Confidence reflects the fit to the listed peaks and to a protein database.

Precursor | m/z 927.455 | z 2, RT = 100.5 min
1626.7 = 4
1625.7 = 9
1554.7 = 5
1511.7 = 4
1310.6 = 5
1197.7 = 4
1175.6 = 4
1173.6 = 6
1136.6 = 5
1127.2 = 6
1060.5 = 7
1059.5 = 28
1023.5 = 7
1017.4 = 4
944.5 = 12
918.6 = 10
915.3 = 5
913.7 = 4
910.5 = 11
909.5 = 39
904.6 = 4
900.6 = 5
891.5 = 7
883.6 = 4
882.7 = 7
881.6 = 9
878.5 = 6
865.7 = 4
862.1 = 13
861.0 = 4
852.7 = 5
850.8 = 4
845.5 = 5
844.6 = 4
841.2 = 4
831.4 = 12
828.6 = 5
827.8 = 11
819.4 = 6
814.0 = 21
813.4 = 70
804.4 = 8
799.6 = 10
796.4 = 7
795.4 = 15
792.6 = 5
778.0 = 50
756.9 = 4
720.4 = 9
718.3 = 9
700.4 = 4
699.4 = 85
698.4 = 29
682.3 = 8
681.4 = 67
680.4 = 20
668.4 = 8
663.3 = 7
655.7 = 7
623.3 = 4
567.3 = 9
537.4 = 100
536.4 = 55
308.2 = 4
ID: ARDFVEILDGGHEDAPL
Probability correct: 99%
Modified residues: none; Chemical formula: C81H124N22O28; Calculated monoisotopic mass: 1852.8955 Da; Share of listed intensity explained: 42%; Protein: Cubilin (CUBN, O60494); Protein's organism: Homo sapiens; Peptide ends: one end was not made by the enzyme; Stretches of unproven order: A1-R2, F4-E6, E13-D14
Peak identities: 681.4: y6 | 795.4: y8 | 1023.5: y10 | 1136.6: y11 | 1511.7: y14 | 814.0: y15++ | 718.3: b6 | 831.4: b7 | 944.5: b8 | 1059.5: b9 | 1173.6: b11 | 1310.6: b12 | 1554.7: b14 | 778.0: b14++ | 1625.7: b15 | 862.1: b16++ | 663.3: y6-H2O | 720.4: b13++ or y7-H2O | 813.4: b7-H2O or b15++ | 918.6: parent-H2O++ | 682.3: y6 isotope | 796.4: y8 isotope | 1060.5: b9 isotope

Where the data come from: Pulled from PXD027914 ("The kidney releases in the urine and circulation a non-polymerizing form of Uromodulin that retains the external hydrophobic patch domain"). The sample is from Homo sapiens. For digestion, chymotrypsin was used. For these spectra the fragmentation method was CID. Expect fragment mass errors of up to 0.5 m/z.